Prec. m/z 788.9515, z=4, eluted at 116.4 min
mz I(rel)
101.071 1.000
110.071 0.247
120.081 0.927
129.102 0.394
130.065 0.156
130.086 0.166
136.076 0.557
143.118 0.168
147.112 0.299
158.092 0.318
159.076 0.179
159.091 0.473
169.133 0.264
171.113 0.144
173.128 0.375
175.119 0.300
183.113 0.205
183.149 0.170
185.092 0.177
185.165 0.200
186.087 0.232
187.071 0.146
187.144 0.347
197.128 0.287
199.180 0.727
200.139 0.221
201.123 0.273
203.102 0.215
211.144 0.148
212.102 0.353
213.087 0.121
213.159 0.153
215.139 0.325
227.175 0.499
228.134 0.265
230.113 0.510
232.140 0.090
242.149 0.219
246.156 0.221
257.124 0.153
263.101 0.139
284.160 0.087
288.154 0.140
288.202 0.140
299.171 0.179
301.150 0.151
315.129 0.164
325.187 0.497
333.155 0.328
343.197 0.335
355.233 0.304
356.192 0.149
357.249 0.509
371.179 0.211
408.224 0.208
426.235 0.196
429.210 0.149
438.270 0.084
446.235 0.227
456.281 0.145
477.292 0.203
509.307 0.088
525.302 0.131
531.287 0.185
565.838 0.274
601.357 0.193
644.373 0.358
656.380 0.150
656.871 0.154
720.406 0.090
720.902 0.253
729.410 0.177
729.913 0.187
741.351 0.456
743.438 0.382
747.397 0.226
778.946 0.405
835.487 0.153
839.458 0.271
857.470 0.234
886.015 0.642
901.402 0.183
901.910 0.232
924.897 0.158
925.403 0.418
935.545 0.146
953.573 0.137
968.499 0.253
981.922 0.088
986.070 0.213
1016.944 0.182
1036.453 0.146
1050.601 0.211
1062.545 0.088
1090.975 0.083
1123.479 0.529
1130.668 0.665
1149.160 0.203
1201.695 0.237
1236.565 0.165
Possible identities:
1) IIQTAQTTPVQTVTIVQQAPLGQHQLPIK at M+1 - 0.90
Chemical formula: C141H239N39O42
Intensity explained: 40%
Protein match: Forkhead box protein K2 (FOXK2, Q01167)
Position in protein: 545-573
Protein's organism: Homo sapiens
Fragment ions:
ion	m/z
y_1	147.112
y_3	357.249
y_10	1130.668
y_10++	565.838
y_11	1201.695
y_11++	601.357
y_13++	729.410
y_14++	778.946
y_15++	835.487
y_16++	886.015
y_17++	935.545
y_18++	986.070
b_2	227.175
b_3	355.233
b_4	456.281
b_8	857.470
y_1-H2O	129.102
y_1-NH3	130.086
y_12-NH3++	656.871
y_13-NH3++	720.902
b_4-H2O	438.270
b_5-H2O	509.307
b_8-H2O	839.458
a_2	199.180
int. LGQ	299.171
int. QTA	301.150
int. PVQ	325.187
int. IQT	343.197
int. VQQ	356.192
int. TPVQ	426.235
int. QTAQ	429.210
int. PVQTV	525.302
imm Q	101.071
imm H	110.071
y_13++ M+1	729.913

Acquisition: Sample: Homo sapiens. Recorded for this sample: method: strong cation exchange fractionation; extract: strong cation exchange peptide fraction; fraction: SCX fraction X. Proteolysis: trypsin. Precursor fragmentation: HCD.